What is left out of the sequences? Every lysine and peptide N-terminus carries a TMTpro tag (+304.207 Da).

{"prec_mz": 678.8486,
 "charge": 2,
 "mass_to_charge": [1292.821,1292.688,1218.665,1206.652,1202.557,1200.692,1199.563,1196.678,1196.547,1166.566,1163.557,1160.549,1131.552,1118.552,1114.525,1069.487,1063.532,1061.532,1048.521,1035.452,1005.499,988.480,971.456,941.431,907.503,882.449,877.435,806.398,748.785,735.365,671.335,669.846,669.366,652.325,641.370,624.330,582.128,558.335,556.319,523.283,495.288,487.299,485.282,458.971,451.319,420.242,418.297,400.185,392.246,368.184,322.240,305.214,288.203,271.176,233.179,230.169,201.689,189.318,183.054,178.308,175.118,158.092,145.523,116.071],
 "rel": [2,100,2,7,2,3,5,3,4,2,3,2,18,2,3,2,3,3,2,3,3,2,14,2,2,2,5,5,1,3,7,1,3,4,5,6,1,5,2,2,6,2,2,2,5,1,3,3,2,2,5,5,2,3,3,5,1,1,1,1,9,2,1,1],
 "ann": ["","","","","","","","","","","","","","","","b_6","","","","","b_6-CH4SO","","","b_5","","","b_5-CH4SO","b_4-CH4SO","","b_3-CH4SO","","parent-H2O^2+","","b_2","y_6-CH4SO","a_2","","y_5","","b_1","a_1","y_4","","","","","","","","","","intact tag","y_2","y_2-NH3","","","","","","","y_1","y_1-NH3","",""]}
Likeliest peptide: W[+31.9898]EM[+15.9949]AAQLR
Estimated confidence: 0.40
Precursor neutral mass: 1355.683 Da

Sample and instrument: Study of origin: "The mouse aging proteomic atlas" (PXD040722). The sample derives from Mus musculus. Conditions of this sample: strain: C57BL/6J; genotype: wild type; mixed in run: ages 6, 15, 24 and 30 months. The protein sample was treated with trypsin for digestion. MS used: Orbitrap Fusion Lumos.